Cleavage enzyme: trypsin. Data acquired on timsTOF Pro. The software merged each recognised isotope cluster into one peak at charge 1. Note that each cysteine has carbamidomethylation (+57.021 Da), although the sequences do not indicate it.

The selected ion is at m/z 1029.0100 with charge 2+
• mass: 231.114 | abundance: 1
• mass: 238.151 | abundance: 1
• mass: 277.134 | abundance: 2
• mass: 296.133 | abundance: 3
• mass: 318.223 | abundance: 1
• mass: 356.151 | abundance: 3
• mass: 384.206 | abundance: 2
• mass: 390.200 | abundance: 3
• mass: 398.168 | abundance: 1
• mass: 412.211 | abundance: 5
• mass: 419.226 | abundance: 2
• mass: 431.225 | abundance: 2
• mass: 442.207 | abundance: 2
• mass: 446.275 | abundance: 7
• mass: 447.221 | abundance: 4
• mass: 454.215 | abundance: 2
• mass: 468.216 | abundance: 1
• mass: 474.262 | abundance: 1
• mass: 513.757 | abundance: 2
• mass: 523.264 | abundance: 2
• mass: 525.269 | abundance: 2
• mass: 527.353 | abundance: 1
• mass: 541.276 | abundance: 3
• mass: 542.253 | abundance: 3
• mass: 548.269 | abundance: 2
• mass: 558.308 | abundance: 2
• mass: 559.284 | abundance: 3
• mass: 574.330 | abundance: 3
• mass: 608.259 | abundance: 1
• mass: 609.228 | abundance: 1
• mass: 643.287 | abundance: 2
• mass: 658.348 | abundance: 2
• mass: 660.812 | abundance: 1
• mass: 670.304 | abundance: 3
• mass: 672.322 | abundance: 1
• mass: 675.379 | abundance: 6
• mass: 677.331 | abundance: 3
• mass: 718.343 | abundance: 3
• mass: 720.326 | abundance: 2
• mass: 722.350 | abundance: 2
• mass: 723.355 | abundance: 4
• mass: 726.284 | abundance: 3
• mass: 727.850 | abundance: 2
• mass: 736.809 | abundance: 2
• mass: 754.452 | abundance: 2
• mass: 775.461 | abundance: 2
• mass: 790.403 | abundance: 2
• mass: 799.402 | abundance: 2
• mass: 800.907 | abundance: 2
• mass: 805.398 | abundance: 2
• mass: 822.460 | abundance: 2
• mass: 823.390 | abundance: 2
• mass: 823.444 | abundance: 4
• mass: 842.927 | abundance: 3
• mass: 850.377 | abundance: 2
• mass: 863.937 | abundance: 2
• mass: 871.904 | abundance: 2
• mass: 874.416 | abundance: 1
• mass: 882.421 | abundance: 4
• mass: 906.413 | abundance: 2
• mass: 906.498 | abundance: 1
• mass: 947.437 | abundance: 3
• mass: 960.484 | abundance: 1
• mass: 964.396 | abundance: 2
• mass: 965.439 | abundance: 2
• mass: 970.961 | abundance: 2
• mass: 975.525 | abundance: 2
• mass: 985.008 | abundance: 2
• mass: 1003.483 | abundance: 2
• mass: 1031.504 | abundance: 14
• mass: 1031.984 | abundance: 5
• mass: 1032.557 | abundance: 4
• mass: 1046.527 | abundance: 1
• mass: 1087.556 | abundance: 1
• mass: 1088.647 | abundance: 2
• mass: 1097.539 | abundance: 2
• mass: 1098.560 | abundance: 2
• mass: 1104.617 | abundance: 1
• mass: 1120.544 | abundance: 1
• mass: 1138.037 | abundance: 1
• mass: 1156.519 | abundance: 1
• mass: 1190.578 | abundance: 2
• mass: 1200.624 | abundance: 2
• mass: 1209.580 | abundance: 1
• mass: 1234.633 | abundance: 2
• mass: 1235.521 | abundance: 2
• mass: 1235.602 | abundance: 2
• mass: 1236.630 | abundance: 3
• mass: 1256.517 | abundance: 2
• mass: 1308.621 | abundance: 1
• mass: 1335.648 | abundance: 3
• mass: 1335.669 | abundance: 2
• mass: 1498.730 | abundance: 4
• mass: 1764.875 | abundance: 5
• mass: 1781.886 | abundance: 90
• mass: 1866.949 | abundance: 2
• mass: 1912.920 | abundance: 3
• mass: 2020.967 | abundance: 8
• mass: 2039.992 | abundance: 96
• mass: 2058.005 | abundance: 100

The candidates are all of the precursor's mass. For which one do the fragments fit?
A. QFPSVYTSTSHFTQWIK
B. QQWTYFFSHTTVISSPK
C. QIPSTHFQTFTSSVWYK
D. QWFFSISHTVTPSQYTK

Best fit: A

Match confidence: high
Ions assigned:
446.275  y3
574.330  y4
675.379  y5
822.460  y6
1046.527  y8
1234.633  y10
1335.669  y11
1498.730  y12
799.402  y13 2+
842.927  y14 2+
1781.886  y15
559.284  b5
722.350  b6
823.390  b7
658.348  y5-NH3
790.403  y13-H2O 2+
1764.875  y15-NH3
442.207  b4-H2O
541.276  b5-H2O
542.253  b5-NH3
805.398  b7-H2O
947.437  b16-NH3 2+
431.225  internal-FPSV
447.221  internal-PSVY
548.269  internal-PSVYT